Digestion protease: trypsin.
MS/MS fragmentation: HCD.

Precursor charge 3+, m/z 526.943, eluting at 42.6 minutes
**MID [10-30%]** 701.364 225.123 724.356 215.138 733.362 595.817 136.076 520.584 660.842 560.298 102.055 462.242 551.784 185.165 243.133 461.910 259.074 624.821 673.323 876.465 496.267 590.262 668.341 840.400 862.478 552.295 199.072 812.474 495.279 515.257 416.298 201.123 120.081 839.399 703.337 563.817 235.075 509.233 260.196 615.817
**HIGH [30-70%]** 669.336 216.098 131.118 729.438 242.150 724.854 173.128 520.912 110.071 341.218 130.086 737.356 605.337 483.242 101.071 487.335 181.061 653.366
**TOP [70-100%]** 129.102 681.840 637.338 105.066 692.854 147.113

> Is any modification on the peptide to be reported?
Yes, the peptide carries oxidation on M3 and oxidation on M7.

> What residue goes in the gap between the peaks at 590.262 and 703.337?
The gap is 113.075, which matches leucine or isoleucine (L/I), residue mass 113.084.

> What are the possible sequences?
IQM(+15.99)SNLM(+15.99)NQARLK
Chance of being right: 99%

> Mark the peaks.
147.113 is y1 | 260.196 is y2 | 416.298 is y3 | 487.335 is y4 | 729.438 is y6 | 876.465 is y7 | 495.279 is y8²⁺ | 552.295 is y9²⁺ | 595.817 is y10²⁺ | 669.336 is y11²⁺ | 733.362 is y12²⁺ | 242.150 is b2 | 590.262 is b5 | 703.337 is b6 | 129.102 is y1-H2O | 130.086 is y1-NH3 | 812.474 is y7-CH4SO | 563.817 is y10-CH4SO²⁺ | 637.338 is y11-CH4SO²⁺ | 701.364 is y12-CH4SO²⁺ | 724.356 is y12-H2O²⁺ | 724.854 is y12-NH3²⁺ | 225.123 is b2-NH3 | 101.071 is imm Q

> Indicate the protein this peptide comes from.
V-type proton ATPase subunit E 1 (ATP6V1E1, P36543), residues 70 to 82.

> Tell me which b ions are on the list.
b2, b5 and b6.

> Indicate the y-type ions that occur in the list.
y1, y2, y3, y4, y6, y7, y8, y9, y10, y11 and y12.